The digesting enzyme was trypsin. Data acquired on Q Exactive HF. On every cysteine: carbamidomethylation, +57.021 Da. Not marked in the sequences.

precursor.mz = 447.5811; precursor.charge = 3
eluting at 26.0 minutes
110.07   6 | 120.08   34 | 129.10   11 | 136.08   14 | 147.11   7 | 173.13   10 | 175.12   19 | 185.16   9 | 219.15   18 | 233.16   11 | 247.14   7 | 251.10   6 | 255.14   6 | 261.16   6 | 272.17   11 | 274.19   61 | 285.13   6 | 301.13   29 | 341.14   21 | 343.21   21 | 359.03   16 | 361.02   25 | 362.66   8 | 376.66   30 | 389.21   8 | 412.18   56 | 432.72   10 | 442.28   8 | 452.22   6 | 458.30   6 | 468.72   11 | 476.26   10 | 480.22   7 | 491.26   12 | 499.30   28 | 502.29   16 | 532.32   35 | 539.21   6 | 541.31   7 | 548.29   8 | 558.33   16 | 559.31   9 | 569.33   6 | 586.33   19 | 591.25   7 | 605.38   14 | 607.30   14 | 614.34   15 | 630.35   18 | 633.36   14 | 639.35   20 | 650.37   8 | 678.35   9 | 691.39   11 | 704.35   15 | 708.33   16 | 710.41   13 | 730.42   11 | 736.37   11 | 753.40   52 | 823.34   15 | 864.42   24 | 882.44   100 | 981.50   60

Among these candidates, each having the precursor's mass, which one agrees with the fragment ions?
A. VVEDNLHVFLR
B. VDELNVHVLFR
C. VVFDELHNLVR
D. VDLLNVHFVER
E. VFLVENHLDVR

E fits best. Matching the b and y ions to the spectrum gives 1 for A, 2 for B, 2 for C, 1 for D and 10 for E.

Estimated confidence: confident, 99%
Peak labels:
882.44 y(7)
274.19 y(2)
981.50 y(8)
753.40 y(6)
120.08 Imm-F
864.42 y(7)-H2O
639.35 y(5)
175.12 y(1)
219.15 a(2)
502.29 y(4)
491.26 y(8) 2+
736.37 y(6)-NH3
233.16 internal-FL-CO
432.72 y(7)-H2O 2+
389.21 y(3)
247.14 b(2)
480.22 internal-VENH
110.07 Imm-H
261.16 internal-FL